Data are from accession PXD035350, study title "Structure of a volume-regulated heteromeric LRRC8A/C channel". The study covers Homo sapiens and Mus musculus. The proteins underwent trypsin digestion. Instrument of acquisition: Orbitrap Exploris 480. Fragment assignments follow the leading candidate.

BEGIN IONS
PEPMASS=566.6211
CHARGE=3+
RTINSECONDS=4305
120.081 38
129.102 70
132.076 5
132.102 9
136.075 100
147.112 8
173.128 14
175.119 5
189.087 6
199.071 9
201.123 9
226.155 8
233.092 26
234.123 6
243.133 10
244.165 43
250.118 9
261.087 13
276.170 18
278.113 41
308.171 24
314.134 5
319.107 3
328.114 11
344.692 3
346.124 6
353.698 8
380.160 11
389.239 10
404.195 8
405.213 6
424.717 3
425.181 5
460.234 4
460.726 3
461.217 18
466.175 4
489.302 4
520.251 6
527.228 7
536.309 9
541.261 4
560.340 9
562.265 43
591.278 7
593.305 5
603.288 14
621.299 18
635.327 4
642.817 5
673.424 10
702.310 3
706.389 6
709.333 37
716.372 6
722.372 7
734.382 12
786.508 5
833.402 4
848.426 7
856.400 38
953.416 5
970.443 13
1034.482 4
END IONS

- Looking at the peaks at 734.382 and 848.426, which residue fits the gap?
  That is a gap of 114.044, so it matches asparagine (N) (residue mass 114.043).

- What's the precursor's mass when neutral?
  The neutral mass is 1696.841 Da, from (m/z − 1.00728) × 3.

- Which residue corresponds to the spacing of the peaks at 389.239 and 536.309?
  The difference is 147.070, which corresponds to phenylalanine (F), residue mass 147.068.

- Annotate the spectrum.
  120.081,immonium F
132.102,y1
243.133,y2-H2O
308.171,b3
314.134,internal PDT
389.239,y3
405.213,internal EFK
424.717,b8^2
520.251,b5
536.309,y4
541.261,internal PDTLN
593.305,a6
603.288,b6-H2O
621.299,b6
706.389,a7
716.372,b7-H2O
722.372,y6
734.382,b7
833.402,y7-NH3
848.426,b8

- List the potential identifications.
  LGHPDTLNQGEFKEL
Assignment confidence: 99%